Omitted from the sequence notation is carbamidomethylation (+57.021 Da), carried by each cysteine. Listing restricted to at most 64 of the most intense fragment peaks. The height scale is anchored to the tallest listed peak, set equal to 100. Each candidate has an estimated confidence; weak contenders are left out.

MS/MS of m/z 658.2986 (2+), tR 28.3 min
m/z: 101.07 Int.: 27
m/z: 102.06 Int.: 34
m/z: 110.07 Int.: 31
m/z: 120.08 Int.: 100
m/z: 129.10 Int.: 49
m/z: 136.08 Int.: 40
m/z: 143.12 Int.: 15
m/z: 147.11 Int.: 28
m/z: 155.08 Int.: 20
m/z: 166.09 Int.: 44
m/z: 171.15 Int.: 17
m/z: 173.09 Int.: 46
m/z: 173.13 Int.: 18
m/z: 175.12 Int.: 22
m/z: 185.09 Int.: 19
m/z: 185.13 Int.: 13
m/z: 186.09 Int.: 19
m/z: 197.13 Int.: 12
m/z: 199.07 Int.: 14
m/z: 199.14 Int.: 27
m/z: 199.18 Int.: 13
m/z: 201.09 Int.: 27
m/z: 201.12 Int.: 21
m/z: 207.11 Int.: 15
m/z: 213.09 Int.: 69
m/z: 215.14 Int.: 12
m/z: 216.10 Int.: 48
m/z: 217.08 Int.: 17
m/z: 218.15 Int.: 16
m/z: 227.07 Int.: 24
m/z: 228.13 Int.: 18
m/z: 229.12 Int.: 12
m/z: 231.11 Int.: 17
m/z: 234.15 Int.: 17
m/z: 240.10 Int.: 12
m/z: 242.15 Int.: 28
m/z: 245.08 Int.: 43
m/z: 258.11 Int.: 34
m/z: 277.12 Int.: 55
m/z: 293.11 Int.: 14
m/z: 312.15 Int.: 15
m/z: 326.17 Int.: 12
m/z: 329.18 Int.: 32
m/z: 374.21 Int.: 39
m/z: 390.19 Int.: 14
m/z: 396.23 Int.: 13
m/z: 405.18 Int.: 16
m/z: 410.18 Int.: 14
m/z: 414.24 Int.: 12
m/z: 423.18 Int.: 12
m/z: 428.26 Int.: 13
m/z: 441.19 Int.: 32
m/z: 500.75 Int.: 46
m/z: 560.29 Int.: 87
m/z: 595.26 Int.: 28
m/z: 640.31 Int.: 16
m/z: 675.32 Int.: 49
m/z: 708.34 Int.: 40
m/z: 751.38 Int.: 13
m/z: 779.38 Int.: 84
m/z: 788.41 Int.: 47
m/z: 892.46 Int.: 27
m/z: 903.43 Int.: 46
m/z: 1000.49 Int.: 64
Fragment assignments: 102.06 -> a1; 175.12 -> y1; 217.08 -> a2; 227.07 -> b2-H2O; 245.08 -> b2; 326.17 -> internal PDL; 374.21 -> y4; 500.75 -> y9²⁺; 560.29 -> y5; 675.32 -> y6; 788.41 -> y7; 903.43 -> y8; 1000.49 -> y9
Hits: {"EDAPDLDWGAAR": "high"}
PTMs: none; Molecular formula: C56H82N16O21; Calculated mass: 1314.5840 Da; Mass error: -1.1 ppm; Cleavages seen: 8 of 11; Order taken from the database: E1-D2, G9-A11

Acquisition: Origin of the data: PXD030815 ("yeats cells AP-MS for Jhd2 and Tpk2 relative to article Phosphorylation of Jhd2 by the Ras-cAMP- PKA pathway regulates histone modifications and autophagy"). The sample comes from Saccharomyces cerevisiae. Sample details: material: affinity-purified protein complexes from cell lysate; medium: YPD rich medium; time: grown to OD600 1.0; extract: anti-FLAG or IgG bead affinity purification, on-bead trypsin digest. The peptides result from digestion with trypsin. Instrument: Q Exactive HF (fragmentation by HCD).